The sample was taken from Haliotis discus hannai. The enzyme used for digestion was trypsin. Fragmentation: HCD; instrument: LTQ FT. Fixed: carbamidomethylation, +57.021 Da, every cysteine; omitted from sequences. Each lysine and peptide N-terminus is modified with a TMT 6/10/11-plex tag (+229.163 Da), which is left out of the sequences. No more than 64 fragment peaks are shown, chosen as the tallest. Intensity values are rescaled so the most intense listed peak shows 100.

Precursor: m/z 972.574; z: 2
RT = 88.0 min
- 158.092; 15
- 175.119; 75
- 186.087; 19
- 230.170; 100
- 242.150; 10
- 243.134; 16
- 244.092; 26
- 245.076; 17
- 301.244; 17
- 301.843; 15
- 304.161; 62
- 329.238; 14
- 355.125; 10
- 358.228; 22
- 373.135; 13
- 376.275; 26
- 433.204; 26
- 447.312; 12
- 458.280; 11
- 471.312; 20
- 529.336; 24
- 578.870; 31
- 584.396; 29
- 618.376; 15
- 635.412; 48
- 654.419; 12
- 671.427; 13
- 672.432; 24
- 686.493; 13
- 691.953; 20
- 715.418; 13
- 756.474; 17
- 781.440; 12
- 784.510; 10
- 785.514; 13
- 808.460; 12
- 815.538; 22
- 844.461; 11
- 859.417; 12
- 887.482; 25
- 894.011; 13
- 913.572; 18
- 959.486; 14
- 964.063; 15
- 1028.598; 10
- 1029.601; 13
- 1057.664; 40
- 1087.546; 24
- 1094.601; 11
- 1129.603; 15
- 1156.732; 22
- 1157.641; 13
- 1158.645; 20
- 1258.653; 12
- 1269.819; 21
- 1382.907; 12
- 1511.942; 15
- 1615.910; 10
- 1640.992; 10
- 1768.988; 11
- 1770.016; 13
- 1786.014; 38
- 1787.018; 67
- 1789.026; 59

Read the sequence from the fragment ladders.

The neutral mass is 1943.133 Da for the 2+ precursor at m/z 972.574.

Series: y; read from: C-terminus; start: water plus a proton (19.018):
y1 175.119: +156.101 = R
y2 304.161: +129.042 = E
y3 433.204: +129.043 = E
y ion 887.482: +454.278 = a gap of unknown composition
y ion 1129.603: +242.121 = a gap (could be E + L/I, or N + Q, in either order)
y ion 1258.653: +129.050 = E
y ion 1615.910: +357.257 = K(+229.16)
How far from the last y ion to MH+? 328.23 = V with the terminal +229.16

In the b series, reading runs from the N-terminus and begins at a proton (1.007):
b1 329.238: +328.231 = V with the terminal +229.16
b2 686.493: +357.255 = K(+229.16)
b3 815.538: +129.045 = E
b5 1057.664: +242.126 = a gap (could be E + L/I, in either order)
b6 1156.732: +99.068 = V
b7 1269.819: +113.087 = L/I
b8 1382.907: +113.088 = L/I
b9 1511.942: +129.035 = E
b10 1640.992: +129.050 = E
b11 1770.016: +129.024 = E
Subtracting water and the last b ion from MH+: 156.11 = R

The steps fix VKE(242.126 Da)VLLEEER, where a mass stands for residues that they leave open. L stands for leucine or isoleucine, which have the same mass.

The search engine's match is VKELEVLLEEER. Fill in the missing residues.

242.126 = LE (calculated 242.127)
Whole peptide: calculated 1943.134 Da, measured 1943.133.

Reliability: 0.99
Labelled peaks:
m/z 158.092: y1-NH3
m/z 175.119: y1
m/z 230.170: tag ion
m/z 243.134: EL internal
m/z 301.244: a1
m/z 304.161: y2
m/z 329.238: b1
m/z 433.204: y3
m/z 578.870: b6++
m/z 635.412: b7++
m/z 686.493: b2
m/z 691.953: b8++
m/z 756.474: b9++
m/z 808.460: y11++
m/z 815.538: b3
m/z 887.482: y7
m/z 964.063: parent-NH3++
m/z 1057.664: b5
m/z 1129.603: y9
m/z 1156.732: b6
m/z 1258.653: y10
m/z 1269.819: b7
m/z 1382.907: b8
m/z 1511.942: b9
m/z 1615.910: y11
m/z 1640.992: b10
m/z 1770.016: b11